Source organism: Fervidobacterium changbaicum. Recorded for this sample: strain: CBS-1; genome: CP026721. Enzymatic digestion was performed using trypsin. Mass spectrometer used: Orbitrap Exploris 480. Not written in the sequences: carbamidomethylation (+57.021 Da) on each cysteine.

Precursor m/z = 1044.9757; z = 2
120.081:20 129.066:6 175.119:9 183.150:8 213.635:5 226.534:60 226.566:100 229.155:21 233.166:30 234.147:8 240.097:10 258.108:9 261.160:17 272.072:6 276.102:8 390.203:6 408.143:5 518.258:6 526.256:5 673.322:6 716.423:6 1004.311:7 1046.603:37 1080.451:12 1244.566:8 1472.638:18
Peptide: FIEQVTQYYDEFEYSK
Estimated probability: 0.99
Formula: C98H133N19O32
Protein match: Isoleucine--tRNA ligase (ileS, A0ABX5QSI5)
Location: 682-697
Neutral mass: 2087.937 Da
Order not fixed by the main ion series: F1-I2, T6-Y8, Y9-E11, E13-Y14, S15-K16
Assigned peaks: Imm-F (120.081), a2 (233.166), y2 (234.147), b2 (261.160), b3 (390.203), YDE internal (408.143), b4 (518.258), y4 (526.256), y5 (673.322), y8 (1080.451), y11 (1472.638)